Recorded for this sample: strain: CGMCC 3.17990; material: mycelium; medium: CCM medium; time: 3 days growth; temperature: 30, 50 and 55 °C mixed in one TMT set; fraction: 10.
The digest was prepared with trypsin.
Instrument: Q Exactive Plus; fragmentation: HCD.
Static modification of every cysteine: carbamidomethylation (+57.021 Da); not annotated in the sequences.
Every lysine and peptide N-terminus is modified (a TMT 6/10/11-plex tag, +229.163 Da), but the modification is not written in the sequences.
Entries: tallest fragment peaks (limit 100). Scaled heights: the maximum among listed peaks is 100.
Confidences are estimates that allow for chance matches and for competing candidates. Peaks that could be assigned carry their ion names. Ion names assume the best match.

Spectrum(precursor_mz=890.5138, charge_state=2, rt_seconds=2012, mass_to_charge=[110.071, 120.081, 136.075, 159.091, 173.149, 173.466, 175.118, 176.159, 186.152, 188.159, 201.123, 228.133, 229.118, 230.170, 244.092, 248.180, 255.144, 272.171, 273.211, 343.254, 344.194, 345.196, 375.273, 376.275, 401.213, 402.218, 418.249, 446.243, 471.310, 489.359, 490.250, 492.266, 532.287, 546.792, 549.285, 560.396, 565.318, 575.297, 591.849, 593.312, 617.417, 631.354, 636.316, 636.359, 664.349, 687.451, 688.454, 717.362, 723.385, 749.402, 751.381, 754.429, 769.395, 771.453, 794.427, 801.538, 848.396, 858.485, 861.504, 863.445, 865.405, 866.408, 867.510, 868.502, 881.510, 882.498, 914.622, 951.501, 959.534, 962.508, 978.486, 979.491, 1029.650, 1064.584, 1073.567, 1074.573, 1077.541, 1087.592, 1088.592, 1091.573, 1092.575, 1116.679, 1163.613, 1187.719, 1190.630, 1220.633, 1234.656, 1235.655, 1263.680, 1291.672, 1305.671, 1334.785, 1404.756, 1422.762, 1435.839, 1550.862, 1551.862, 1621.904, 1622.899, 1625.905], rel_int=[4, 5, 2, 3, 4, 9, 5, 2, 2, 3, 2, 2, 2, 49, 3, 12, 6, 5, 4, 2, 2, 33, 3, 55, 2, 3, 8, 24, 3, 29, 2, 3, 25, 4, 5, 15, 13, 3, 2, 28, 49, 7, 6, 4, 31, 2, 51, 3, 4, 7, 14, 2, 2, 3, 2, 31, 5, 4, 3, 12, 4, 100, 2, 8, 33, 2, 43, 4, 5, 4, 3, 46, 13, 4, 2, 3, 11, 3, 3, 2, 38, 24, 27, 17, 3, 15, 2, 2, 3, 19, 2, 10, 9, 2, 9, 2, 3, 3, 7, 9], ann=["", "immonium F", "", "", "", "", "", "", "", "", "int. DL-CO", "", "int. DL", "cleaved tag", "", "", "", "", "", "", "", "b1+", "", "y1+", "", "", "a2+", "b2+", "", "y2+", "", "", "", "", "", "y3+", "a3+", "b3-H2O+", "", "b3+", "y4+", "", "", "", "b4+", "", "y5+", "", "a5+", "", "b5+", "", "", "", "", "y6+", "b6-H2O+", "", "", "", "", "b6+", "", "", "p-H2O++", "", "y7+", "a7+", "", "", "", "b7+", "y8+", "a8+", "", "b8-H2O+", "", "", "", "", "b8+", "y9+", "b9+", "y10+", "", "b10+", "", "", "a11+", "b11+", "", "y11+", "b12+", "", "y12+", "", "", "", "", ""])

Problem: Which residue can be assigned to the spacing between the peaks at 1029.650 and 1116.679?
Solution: The difference is 87.029, which corresponds to serine (S), residue mass 87.032.

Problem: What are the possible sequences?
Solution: DTFASDLLAGALK
Match confidence: 99%

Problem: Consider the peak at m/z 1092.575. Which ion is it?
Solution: Peak at m/z 1092.575, assigned b8+: the first 8 residues (DTFASDLL), charge 1+.

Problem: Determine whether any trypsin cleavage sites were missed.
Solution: Count: 0.